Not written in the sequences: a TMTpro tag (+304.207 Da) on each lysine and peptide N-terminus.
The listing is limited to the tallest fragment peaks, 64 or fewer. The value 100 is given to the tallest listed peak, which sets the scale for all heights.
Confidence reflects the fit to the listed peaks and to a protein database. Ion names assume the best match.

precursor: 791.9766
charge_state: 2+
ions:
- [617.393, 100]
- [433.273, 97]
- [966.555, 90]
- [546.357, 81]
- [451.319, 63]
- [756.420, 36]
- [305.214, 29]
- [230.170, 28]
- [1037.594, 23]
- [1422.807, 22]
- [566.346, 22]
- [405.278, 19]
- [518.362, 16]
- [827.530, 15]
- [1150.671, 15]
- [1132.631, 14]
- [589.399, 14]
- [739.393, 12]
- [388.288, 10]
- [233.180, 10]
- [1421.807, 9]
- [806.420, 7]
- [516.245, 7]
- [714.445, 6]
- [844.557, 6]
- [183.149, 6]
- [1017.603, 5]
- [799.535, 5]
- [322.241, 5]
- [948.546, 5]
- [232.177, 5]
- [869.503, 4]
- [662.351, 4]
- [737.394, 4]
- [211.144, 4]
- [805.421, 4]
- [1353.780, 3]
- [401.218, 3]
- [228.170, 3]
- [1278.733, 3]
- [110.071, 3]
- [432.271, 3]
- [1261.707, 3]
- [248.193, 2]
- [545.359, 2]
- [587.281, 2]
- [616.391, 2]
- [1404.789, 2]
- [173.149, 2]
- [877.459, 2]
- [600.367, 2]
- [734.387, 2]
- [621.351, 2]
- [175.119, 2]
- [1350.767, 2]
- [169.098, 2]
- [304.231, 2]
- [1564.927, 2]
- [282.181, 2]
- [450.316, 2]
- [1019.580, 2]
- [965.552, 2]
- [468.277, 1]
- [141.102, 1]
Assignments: y1+ +K at 451.32; y2+ +D at 566.35; y3+ +W[+3.9949] at 756.42; y4+ +I at 869.50; y5+ +P at 966.56; y6+ +A at 1037.59; y7+ +L at 1150.67; b1+ +Q at 433.27; b2+ +L at 546.36; b3+ +A at 617.39; b4+ +P at 714.45; b5+ +I at 827.53; b6+ +W[+3.9949] at 1017.60; b7+ +D at 1132.63; y3-NH3+ at 739.39; y5-H2O+ at 948.55; y6-H2O+ at 1019.58; b3-NH3+ at 600.37; a1+ at 405.28; a2+ at 518.36; a3+ at 589.40; a5+ at 799.54; int(AP-CO) at 141.10; int(AP) at 169.10; int(PI-CO) at 183.15; int(PI) at 211.14; int(LAP) at 282.18; int(PIW[+3.9949]) at 401.22; int(PIW[+3.9949]D) at 516.25; intact tag at 305.21
Sequence: QLAPIW[+3.9949]DK, 0.90
Modifications: oxidation to kynurenine on W6
Chemical formula: C61[13C]14H121N13[15N]4O19
Backbone bonds with an ion: 7 of 7
Taxon: Mus musculus

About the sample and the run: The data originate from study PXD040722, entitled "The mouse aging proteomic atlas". Organism(s): Mus musculus. The protein sample was treated with trypsin for digestion. Spectra from Orbitrap Fusion Lumos.